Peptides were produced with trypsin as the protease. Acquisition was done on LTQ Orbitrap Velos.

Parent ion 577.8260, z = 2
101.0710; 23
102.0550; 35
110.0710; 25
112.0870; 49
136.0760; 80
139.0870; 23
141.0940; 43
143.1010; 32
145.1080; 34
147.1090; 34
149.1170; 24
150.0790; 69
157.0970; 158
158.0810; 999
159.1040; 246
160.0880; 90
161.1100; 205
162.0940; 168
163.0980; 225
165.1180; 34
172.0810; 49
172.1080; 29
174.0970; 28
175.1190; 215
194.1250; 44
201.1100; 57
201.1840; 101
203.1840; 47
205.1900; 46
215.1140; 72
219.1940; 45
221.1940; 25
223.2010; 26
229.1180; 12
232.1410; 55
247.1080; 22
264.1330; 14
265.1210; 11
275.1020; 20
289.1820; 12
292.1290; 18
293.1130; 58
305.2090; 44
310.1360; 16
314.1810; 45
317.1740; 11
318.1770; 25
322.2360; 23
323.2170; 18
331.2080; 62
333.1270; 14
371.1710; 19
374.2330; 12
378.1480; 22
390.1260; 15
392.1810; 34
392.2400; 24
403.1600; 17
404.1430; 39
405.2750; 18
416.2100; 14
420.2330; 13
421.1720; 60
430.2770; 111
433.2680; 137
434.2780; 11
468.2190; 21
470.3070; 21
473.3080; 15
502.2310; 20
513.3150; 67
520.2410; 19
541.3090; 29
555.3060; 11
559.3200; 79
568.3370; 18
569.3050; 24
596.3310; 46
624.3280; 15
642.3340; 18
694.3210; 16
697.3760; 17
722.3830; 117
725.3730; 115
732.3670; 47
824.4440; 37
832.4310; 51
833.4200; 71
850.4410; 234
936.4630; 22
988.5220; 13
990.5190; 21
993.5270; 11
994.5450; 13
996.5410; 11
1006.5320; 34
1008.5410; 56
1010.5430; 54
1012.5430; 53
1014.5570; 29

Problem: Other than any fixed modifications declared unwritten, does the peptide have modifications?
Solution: Yes, it carries an iTRAQ 8-plex tag on the N-terminus and deamidation on Q3.

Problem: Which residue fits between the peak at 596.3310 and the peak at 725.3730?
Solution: Gap 129.0420: glutamine (Q) with deamidation, residue mass 129.0426.

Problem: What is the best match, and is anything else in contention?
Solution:
1. (+304.21)-QYQ(+0.98)VVGR (prob. 99%)

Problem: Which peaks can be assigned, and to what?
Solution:
m/z 175.1190: y1
m/z 232.1410: y2
m/z 331.2080: y3
m/z 430.2770: y4
m/z 559.3200: y5
m/z 722.3830: y6
m/z 433.2680: b1
m/z 596.3310: b2
m/z 725.3730: b3
m/z 824.4440: b4
m/z 215.1140: y2-NH3
m/z 314.1810: y3-NH3
m/z 405.2750: a1
m/z 568.3370: a2
m/z 697.3760: a3
m/z 392.1810: internal YQ(+0.98)V
m/z 101.0710: imm. Q
m/z 112.0870: imm. R-NH3
m/z 136.0760: imm. Y

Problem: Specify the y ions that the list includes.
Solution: y1, y2, y3, y4, y5 and y6.

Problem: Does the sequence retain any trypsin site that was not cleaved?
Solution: Zero.

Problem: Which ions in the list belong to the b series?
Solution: b1, b2, b3 and b4.

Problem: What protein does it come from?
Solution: 60S ribosomal protein L18a (PTTT1_LOCUS14136, A0A8J9T2G5), residues 9 to 15.